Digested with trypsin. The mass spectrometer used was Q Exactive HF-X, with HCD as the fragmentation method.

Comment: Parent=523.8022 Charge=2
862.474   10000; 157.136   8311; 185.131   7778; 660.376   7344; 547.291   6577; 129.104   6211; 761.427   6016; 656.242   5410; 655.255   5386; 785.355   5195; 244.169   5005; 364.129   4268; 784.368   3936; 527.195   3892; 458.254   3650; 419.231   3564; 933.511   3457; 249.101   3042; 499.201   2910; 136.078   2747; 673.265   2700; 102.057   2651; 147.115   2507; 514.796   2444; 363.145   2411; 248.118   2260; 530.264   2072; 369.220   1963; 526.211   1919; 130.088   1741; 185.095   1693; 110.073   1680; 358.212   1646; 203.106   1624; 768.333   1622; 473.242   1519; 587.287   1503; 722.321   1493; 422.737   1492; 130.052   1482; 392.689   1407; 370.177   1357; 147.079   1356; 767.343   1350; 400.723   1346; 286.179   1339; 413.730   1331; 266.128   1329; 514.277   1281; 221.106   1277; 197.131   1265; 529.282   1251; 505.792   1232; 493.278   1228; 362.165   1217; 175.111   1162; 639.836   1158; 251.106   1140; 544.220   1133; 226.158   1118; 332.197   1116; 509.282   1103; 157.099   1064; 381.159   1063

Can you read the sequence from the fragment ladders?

The precursor ion at m/z 523.8022 carries charge 2+, so its neutral mass is 1045.590 Da.

From the C-terminus, the y series, with water plus one proton (19.018) as its origin:
y1 147.115: +128.097 = K
y 332.197: +185.082 = possibly A + N, or G + Q (order not shown)
y 419.231: +87.034 = S
y 547.291: +128.060 = Q
y 660.376: +113.085 = L/I
y 761.427: +101.051 = T
y 862.474: +101.047 = T
y 933.511: +71.037 = A
How far from the last y ion to MH+? 113.09 = L/I

Reading from the N-terminal end, the b series starts at a proton (1.007):
b2 185.131: +184.124 = possibly A + L/I (order not shown)
b3 286.179: +101.048 = T

Partial sequence: LATTLQS<gap 185.082>K. L is written for L/I.

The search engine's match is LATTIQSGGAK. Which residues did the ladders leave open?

GGA accounts for the 185.082 gap (calc. 185.080).
The whole peptide comes to 1045.577 Da, against 1045.590 measured.

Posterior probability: 0.99
Fragment assignments: {"y1-H2O+": 129.104, "y1-NH3+": 130.088, "y1+": 147.115, "a2+": 157.136, "internal TT-CO": 175.111, "internal TT-H2O": 185.095, "b2+": 185.131, "internal TT": 203.106, "b3+": 286.179, "y4+": 332.197, "b4-H2O+": 369.220, "y5+": 419.231, "y9-H2O++": 422.737, "y10-H2O++": 458.254, "precursor-H2O++": 514.796, "y6-H2O+": 529.282, "y6-NH3+": 530.264, "y6+": 547.291, "y7+": 660.376, "y8+": 761.427, "y9+": 862.474, "y10+": 933.511}